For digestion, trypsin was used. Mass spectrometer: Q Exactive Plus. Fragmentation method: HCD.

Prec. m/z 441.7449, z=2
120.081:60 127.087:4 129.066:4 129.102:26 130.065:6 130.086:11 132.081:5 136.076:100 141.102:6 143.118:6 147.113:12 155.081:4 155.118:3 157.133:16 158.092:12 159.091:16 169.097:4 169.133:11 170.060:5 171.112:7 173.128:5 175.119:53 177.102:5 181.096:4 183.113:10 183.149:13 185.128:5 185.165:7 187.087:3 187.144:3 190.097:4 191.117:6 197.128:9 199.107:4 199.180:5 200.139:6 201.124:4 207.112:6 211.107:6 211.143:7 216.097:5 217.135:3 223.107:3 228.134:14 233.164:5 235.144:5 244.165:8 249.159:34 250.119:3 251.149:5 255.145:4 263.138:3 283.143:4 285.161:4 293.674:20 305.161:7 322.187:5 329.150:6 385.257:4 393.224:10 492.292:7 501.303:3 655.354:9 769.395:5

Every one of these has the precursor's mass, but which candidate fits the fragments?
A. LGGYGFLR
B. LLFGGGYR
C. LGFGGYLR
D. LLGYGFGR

A = LGGYGFLR. b and y ions that find a matching peak: 6 for A, 2 for B, 3 for C and 2 for D.

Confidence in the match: 90%
Assigned peaks: {"y1": 175.12, "y4": 492.29, "y5": 655.35, "y7": 769.40, "b2": 171.11, "b3": 228.13, "y1-NH3": 158.09, "a2": 143.12, "a3": 200.14, "imm. F": 120.08, "imm. Y": 136.08}